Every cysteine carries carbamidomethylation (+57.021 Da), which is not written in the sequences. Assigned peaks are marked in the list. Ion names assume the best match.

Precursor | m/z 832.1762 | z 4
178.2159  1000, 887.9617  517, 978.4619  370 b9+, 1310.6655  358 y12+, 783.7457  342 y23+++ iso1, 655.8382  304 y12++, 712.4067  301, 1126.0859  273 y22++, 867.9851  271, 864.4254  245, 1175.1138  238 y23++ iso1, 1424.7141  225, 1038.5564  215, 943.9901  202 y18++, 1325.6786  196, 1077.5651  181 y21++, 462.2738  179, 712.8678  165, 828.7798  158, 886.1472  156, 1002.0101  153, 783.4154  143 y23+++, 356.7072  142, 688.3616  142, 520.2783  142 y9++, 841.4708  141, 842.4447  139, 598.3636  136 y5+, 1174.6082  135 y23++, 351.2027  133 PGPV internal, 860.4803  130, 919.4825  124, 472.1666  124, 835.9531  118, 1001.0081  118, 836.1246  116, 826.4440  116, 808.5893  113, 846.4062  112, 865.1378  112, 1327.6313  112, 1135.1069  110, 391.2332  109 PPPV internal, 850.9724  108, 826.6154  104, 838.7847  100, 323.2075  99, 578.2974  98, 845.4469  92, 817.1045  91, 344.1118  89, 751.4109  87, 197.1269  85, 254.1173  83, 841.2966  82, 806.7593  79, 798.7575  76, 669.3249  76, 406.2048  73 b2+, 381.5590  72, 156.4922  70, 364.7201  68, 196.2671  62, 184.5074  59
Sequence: K(+114.04)YGGSVGSQPPPVAPEPGPVPSSPSQEPPTKR, probable
Modifications: a diglycine remnant of ubiquitin on K1
Molecular formula: C146H229N41O48
Mass error: +0.5 ppm
Explained intensity: 30%
Bonds covered: 8 of 31
Protein: UBX domain-containing protein 1 (UBXN1, Q04323)
Location: 178-209
Organism: Homo sapiens
Neutral mass: 3324.676 Da
Order not shown by the fragments: K1-Y2, G3-Q9, P12-A14, P15-V20, P21-S23, P24-E27, P28-R32

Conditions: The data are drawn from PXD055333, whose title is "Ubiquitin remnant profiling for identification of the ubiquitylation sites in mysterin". The sample under study is from Homo sapiens. Conditions of this sample: strain: HEK293T; material: cells; genotype: mysterin ATPase mutant (K2426A/K2775A) overexpression; extract: K-ε-GG ubiquitin remnant peptide enrichment. Protease: trypsin. Instrument = Orbitrap Fusion Lumos; fragmentation = HCD.